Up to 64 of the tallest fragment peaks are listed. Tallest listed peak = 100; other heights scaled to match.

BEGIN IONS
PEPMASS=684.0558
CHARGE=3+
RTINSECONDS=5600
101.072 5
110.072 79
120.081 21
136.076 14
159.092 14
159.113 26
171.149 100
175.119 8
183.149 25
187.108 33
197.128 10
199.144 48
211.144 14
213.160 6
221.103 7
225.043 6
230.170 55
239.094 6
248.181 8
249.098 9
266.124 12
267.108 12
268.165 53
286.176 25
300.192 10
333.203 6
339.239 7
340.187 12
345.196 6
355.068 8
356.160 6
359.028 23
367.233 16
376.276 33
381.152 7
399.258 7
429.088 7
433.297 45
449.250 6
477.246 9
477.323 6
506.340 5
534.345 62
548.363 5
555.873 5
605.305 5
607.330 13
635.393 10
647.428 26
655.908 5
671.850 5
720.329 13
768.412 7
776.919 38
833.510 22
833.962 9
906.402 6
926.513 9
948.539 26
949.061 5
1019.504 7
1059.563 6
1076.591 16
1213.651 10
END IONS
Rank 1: VVSVLPIEHQDWLTGK(+229.16)
Confidence: almost certain, 99%
Close rivals: none
Modifications: a TMT 6/10/11-plex tag on K16
Monoisotopic mass: 2049.1462 Da
Precursor mass error: -0.3 ppm
Bond coverage: 12 of 15
Observed mass: 2049.146 Da
Peak identities:
376.276 y1
433.297 y2
534.345 y3
647.428 y4
833.510 y5
948.539 y6
1076.591 y7
1213.651 y8
607.330 y8(2+)
671.850 y9(2+)
776.919 y11(2+)
926.513 y14(2+)
199.144 b2
286.176 b3
1059.563 y7-NH3
768.412 y11-NH3(2+)
268.165 b3-H2O
367.233 b4-H2O
171.149 a2
159.113 int VS-CO
183.149 int LP-CO
187.108 int VS
211.144 int LP
213.160 int VL
249.098 int EH-H2O
266.124 int HQ
267.108 int EH
300.192 int SVL
340.187 int PIE
381.152 int HQD
399.258 int VSVL
477.246 int PIEH
605.305 int PIEHQ
720.329 int PIEHQD
101.072 immonium Q
110.072 immonium H
159.092 immonium W
230.170 intact tag

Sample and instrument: Derived from Canis lupus familiaris. Sample conditions: material: cerebrospinal fluid. Peptides were generated by digestion with trypsin. Acquisition instrument: Q Exactive Plus.